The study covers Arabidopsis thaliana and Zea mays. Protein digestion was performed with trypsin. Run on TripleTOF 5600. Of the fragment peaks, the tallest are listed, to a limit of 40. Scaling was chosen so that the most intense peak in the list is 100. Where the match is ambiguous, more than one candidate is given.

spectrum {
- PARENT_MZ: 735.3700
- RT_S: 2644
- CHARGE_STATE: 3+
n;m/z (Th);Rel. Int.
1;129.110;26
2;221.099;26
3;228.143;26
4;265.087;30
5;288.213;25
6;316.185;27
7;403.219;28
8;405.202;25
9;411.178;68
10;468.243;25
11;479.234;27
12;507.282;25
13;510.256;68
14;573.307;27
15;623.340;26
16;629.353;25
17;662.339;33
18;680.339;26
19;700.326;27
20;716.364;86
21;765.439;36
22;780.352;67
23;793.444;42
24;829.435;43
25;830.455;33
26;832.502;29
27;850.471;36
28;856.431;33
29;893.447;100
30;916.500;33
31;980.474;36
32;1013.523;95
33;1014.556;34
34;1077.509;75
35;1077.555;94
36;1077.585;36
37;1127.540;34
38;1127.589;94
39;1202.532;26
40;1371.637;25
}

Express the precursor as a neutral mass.
Multiplying (m/z − 1.00728) by 3 gives a neutral mass of 2203.088 Da.

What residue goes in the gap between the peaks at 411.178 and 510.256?
The spacing of 99.078 matches valine (V), whose residue mass is 99.068.

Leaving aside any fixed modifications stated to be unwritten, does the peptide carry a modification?
Yes (oxidation on M15).

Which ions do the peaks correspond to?
893.447	y7
1013.523	b9
1127.589	y10-CH4SO
716.364	y6-CH4SO
1077.509	y9
411.178	b3
510.256	b4
780.352	y6
829.435	y7-CH4SO
793.444	b7
850.471	b8
980.474	y8
765.439	a7
1127.540	b10
662.339	b6-H2O
680.339	b6
623.340	b5
288.213	y2
507.282	b9 2+

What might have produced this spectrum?
* SWHVLGLGYNPSISM(ox)EEIR (prob. 99%)